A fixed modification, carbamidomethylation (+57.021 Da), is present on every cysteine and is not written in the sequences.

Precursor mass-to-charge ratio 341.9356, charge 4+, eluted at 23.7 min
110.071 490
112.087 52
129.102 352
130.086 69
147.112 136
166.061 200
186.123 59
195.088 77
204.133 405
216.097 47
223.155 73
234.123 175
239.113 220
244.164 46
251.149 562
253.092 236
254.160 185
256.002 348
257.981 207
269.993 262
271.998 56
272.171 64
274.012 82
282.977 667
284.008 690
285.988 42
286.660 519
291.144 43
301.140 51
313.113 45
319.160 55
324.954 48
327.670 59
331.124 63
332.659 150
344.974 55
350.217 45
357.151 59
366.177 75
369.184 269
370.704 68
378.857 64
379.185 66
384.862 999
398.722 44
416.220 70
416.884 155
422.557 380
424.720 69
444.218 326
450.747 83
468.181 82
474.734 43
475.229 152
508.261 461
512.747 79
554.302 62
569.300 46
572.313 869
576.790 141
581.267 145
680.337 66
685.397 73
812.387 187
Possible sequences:
1. VLHDSQIPRN[Deamidated]GK, probability 99%
Precursor mass error: -5.5 ppm | Explained intensity: 57% | Cleavages seen: 9 of 11 | Protein's organism: Homo sapiens | Residues whose order the peaks leave open: S5-Q6, P8-R9
Ion assignments: 384.862 -> y10^3 | 572.313 -> y5 | 251.149 -> int LH | 286.660 -> y5^2 | 110.071 -> Imm-H | 508.261 -> y9^2 | 204.133 -> y2 | 422.557 -> y11^3 | 129.102 -> y1-18 | 369.184 -> int PRN[Deamidated] | 253.092 -> int HD | 254.160 -> int PR | 576.790 -> y10^2 | 147.112 -> y1 | 450.747 -> y8^2 | 468.181 -> int HDSQ | 366.177 -> int LHD | 223.155 -> int LH-28 | 685.397 -> y6 | 130.086 -> y1-17 | 680.337 -> b6 | 331.124 -> int DSQ | 186.123 -> y2-18 | 319.160 -> y3 | 112.087 -> Imm-R-17 | 216.097 -> int SQ | 350.217 -> b3 | 313.113 -> int DSQ-18 | 398.722 -> y7-17^2

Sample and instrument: Sample: Homo sapiens. Protease: trypsin. MS/MS fragmentation: HCD.